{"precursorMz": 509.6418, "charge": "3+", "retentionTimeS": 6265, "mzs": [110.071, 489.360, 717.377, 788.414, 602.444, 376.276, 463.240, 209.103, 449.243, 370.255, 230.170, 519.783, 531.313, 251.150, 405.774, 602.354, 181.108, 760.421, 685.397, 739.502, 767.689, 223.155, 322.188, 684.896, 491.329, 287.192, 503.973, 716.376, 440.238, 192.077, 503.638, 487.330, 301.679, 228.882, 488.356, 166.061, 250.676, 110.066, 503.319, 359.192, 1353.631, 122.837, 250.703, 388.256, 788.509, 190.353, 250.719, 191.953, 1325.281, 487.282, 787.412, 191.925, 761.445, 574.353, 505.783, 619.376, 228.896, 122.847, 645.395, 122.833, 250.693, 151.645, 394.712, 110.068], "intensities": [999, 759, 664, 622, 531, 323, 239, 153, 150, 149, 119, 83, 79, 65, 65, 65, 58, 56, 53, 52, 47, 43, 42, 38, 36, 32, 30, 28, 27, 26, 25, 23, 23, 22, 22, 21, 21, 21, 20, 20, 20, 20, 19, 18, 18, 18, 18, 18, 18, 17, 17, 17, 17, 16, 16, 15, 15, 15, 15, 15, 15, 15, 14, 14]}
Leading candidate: [TMT6plex]-GPFADAHLLK[TMT6plex] (0.99)
Formula: C66[13C]8H117N15[15N]2O17 | Calculated monoisotopic mass: 1525.9022 Da | Intensity explained: 85% | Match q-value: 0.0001 | Species: Lacticaseibacillus rhamnosus | Residues whose order the peaks leave open: P2-F3
Ion assignments: 376.276: y1, 489.360: y2, 602.444: y3, 739.502: y4, 370.255: y4++, 405.774: y5++, 287.192: b1, 531.313: b3, 602.354: b4, 717.377: b5, 788.414: b6, 463.240: b7++, 519.783: b8++, 503.319: a3, 574.353: a4, 760.421: a6, 503.638: precursor-H2O+++, 181.108: AH-CO internal, 209.103: AH internal, 223.155: HL-CO internal, 251.150: HL internal, 322.188: AHL internal, 110.071: imm. H, 230.170: tag ion, 503.973: precursor-H2O+++ isotope

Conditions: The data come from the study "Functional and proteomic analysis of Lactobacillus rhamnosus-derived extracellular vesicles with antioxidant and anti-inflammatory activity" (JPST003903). Sampled organism(s): Lacticaseibacillus rhamnosus. Sample conditions: strain: BS-Pro-8 (KCTC 15876BP); material: bacterial vesicles (extracellular vesicles and cell-derived vesicles, pooled); method: TMT 6-plex, nano-LC C18, Orbitrap Exploris 480; tmt channels: extracellular vesicles and cell-derived vesicles. Proteolytic enzyme: trypsin. Spectra were acquired by HCD fragmentation.